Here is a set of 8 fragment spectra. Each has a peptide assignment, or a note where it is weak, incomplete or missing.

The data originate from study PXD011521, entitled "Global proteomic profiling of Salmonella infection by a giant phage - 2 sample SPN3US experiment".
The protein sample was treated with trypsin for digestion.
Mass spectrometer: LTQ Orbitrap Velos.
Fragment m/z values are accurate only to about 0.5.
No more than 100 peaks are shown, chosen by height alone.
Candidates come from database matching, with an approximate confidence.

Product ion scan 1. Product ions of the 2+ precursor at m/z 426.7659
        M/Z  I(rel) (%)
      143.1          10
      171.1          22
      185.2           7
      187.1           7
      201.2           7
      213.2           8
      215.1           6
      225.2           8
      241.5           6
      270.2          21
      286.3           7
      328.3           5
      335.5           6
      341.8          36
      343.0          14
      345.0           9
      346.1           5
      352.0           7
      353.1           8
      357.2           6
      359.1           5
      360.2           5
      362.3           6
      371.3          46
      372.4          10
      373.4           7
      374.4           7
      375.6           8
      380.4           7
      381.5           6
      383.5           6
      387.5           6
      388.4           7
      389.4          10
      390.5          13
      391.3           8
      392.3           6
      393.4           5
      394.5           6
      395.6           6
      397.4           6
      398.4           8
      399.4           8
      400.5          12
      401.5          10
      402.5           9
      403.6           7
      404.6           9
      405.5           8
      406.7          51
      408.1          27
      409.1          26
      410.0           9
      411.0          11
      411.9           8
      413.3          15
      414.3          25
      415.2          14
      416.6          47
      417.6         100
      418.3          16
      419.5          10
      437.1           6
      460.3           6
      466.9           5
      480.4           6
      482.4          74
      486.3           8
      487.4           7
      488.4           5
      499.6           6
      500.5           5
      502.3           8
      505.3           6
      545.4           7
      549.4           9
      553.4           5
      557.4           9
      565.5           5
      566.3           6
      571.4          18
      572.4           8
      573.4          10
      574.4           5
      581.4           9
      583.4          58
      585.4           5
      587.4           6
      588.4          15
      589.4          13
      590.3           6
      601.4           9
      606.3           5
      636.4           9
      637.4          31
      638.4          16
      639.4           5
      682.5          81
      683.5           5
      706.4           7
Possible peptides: no reliable match

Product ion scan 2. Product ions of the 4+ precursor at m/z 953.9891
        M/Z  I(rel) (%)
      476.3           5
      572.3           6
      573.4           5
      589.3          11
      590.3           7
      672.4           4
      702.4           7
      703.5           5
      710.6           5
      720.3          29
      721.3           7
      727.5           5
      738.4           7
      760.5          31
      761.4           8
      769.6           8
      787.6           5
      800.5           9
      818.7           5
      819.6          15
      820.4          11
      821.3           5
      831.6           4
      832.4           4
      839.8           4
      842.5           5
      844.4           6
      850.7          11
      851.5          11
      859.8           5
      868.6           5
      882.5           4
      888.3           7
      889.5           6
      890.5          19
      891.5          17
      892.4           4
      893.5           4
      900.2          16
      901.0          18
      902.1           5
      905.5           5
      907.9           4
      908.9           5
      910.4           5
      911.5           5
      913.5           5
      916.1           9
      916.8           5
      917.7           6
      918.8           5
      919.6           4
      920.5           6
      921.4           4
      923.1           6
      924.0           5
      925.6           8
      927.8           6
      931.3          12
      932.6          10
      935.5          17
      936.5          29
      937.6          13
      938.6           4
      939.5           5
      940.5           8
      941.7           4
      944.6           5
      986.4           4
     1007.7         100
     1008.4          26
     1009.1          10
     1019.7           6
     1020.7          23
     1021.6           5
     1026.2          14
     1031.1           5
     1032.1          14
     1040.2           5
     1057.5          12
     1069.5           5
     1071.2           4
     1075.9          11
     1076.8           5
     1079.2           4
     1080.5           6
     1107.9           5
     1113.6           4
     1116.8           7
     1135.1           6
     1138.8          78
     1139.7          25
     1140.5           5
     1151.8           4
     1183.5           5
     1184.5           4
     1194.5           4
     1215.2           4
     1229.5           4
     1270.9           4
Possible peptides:
1. QYIAIMPGDYQGTVYVPAAPGSLTLYGTGEKPIDVK (0.90)
Identified fragments:
ion	m/z
b4	476.3
b5	589.3
b6	720.3
b6 M+1	721.3
b7-17	800.5
y20^2	1007.7
y30^3	1032.1
y21^2	1057.5
y31^3	1075.9
y22^2	1138.8

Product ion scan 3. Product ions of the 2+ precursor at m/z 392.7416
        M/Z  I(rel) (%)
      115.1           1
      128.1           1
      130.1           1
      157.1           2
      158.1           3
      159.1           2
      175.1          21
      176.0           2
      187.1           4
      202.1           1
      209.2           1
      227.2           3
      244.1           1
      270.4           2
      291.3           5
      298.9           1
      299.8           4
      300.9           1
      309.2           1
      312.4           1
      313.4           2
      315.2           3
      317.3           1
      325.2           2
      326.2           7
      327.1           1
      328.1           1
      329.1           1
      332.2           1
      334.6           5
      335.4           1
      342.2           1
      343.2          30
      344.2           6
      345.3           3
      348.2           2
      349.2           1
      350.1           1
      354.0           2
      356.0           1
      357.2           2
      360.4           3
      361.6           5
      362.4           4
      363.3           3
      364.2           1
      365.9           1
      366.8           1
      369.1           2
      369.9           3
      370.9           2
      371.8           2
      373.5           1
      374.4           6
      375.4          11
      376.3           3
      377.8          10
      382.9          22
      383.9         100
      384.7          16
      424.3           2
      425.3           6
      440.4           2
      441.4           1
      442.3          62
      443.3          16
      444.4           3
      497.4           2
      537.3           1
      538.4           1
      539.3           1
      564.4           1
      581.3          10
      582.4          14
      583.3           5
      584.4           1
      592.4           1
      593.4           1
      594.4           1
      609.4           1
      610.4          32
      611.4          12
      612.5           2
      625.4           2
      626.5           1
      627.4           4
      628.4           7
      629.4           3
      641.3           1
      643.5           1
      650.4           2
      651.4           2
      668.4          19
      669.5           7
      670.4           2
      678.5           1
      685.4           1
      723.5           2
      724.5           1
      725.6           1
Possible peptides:
1. VSRPGLR (0.85)
Identified fragments:
ion	m/z
y1-17	158.1
y1	175.1
b2	187.1
a3	315.2
b3-18	325.2
b3-17	326.2
b3	343.2
precursor-18^2	383.9
y4-17	425.3
y4	442.3
y4 M+1	443.3
y5-17	581.3
a6	582.4
b6	610.4
b6 M+1	611.4
y6-17	668.4
y6-17 M+1	669.5

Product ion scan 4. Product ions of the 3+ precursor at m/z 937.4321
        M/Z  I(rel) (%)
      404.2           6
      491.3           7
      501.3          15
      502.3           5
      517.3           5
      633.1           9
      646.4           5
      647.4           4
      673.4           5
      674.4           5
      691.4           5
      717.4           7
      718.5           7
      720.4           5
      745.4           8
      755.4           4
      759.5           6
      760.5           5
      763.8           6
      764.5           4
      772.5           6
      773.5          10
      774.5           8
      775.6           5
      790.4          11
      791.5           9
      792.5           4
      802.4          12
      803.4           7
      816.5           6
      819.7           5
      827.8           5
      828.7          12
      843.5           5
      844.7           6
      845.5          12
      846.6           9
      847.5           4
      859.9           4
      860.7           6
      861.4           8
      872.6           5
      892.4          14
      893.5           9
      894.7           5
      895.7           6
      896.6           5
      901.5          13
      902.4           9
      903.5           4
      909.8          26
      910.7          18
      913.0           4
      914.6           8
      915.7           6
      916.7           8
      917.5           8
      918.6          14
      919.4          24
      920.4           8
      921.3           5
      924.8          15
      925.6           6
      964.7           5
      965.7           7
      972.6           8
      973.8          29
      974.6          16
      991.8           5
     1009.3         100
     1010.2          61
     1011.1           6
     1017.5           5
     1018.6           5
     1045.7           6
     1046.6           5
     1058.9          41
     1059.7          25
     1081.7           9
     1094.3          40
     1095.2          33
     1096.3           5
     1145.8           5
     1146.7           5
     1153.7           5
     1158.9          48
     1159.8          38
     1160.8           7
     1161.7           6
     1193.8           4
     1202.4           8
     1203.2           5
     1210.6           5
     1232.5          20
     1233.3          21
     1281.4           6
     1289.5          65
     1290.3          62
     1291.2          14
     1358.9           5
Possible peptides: none found

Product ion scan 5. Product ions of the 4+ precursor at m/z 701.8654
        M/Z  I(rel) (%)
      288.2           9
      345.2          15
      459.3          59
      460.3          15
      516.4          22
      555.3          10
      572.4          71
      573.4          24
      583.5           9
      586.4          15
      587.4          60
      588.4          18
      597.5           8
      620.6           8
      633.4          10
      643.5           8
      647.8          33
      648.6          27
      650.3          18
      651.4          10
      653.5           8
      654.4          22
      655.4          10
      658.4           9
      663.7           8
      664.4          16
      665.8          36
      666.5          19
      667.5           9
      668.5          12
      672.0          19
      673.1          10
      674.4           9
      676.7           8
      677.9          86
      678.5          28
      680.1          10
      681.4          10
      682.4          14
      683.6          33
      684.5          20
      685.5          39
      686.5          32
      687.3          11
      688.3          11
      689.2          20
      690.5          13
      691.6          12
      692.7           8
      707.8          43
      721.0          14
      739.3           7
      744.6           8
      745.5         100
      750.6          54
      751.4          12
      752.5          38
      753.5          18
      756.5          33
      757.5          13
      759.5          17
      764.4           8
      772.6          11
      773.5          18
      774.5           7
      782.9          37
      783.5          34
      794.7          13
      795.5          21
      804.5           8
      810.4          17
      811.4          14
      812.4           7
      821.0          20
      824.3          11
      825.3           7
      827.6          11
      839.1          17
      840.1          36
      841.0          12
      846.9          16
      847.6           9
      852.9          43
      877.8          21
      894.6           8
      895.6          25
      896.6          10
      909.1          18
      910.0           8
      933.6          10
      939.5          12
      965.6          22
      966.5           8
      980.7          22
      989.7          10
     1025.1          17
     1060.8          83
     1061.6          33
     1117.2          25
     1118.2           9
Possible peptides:
1. MNIPVFHDDQHGTAIISTAAILNGLR (0.98)
Identified fragments:
ion	m/z
y2	288.2
y3	345.2
y4	459.3
y4 M+1	460.3
b5	555.3
y5	572.4
y5 M+1	573.4
y6	685.5
y14^2 or b20^3	707.8
y7	756.5
y7 M+1	757.5
y16^2	804.5
y8	827.6
b15^2	839.1
b24^3	840.1
b16^2	895.6
b18^2	989.7
b19^2	1025.1
b20^2	1060.8

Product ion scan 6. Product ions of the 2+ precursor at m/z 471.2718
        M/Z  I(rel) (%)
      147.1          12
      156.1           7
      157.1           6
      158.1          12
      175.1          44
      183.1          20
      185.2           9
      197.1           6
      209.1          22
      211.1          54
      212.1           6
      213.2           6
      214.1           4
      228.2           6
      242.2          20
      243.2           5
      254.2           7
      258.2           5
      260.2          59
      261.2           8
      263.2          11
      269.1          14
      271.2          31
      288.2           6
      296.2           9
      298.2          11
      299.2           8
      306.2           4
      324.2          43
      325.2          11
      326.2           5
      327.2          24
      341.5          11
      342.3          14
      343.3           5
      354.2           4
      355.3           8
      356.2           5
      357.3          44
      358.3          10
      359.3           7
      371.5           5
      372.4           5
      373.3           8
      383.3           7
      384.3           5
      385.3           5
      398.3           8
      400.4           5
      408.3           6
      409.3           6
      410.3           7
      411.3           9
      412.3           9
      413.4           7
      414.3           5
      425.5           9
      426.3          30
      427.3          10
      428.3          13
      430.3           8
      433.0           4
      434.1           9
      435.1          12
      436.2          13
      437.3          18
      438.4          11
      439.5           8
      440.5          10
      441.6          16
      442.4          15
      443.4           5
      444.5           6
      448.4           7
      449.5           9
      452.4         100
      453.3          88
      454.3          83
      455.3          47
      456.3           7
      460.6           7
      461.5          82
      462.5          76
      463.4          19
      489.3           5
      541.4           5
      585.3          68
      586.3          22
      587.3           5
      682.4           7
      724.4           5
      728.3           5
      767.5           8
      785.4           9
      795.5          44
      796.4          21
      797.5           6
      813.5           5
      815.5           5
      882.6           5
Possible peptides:
1. RPTTEPLK (0.90)
Identified fragments:
ion	m/z
y1	147.1
y2-18	242.2
b2	254.2
y2	260.2
a3	327.2
b3	355.3
y3	357.3
y3 M+1	358.3
b5	585.3
b5 M+1	586.3
b6	682.4
y7	785.4
b7	795.5
b7 M+1	796.4

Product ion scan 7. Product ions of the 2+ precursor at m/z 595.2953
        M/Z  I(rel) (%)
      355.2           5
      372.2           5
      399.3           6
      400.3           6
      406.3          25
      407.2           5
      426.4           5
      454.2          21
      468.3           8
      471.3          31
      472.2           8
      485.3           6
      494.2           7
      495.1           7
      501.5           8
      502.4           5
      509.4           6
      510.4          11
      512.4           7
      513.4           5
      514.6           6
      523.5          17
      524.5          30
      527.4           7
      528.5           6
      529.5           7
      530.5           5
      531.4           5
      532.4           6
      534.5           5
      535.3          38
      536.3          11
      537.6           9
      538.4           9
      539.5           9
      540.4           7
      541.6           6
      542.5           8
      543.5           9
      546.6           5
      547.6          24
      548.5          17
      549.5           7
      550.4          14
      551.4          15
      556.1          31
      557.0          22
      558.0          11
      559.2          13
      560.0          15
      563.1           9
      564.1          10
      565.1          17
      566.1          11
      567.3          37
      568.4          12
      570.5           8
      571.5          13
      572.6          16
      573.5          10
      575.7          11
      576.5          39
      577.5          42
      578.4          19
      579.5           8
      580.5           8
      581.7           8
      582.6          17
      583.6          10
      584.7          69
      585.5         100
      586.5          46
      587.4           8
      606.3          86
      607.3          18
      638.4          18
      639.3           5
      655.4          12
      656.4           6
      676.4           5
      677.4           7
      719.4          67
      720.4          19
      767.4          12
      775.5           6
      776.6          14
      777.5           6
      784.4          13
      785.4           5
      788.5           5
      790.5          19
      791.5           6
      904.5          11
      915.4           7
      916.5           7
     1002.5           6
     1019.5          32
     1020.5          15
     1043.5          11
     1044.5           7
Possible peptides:
1. AVDNAIAEMQK (0.95)
2. AVNDAIAEMQK (0.05)
Identified fragments under the best match:
ion	m/z
a4	372.2
y3	406.3
y3 M+1	407.2
b5-17	454.2
b5	471.3
b5 M+1	472.2
y9^2	510.4
y4	535.3
y4 M+1	536.3
y10^2	560.0
b6-17	567.3
b6-17 M+1	568.4
y5	606.3
y5 M+1	607.3
b7-17	638.4
b7-17 M+1	639.3
b7	655.4
b7 M+1	656.4
y6	719.4
y6 M+1	720.4
b8-17	767.4
b8	784.4
b8 M+1	785.4
y7	790.5
y7 M+1	791.5
y8	904.5
b9	915.4
y9-17	1002.5
y9	1019.5
y9 M+1	1020.5
b10	1043.5
b10 M+1	1044.5

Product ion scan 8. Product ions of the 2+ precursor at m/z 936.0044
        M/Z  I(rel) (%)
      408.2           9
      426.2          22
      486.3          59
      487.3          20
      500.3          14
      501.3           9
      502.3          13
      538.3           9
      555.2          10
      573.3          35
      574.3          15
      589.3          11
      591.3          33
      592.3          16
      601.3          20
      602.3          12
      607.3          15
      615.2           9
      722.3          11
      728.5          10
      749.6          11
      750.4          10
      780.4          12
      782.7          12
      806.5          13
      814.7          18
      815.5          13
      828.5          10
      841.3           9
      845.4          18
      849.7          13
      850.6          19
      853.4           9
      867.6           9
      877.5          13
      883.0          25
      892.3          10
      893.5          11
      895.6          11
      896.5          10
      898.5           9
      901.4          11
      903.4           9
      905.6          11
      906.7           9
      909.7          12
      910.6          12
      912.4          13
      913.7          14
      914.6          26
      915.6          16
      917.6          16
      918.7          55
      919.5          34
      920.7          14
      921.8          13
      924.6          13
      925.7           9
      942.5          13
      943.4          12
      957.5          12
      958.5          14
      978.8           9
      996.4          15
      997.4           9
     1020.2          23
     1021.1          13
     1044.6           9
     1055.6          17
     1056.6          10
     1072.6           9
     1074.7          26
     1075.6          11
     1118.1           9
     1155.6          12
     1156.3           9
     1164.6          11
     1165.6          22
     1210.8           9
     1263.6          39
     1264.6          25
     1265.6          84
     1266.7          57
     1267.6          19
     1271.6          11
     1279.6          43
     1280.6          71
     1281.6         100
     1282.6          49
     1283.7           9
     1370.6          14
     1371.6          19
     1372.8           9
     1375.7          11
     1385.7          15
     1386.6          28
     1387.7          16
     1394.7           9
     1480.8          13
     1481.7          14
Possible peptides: no reliable match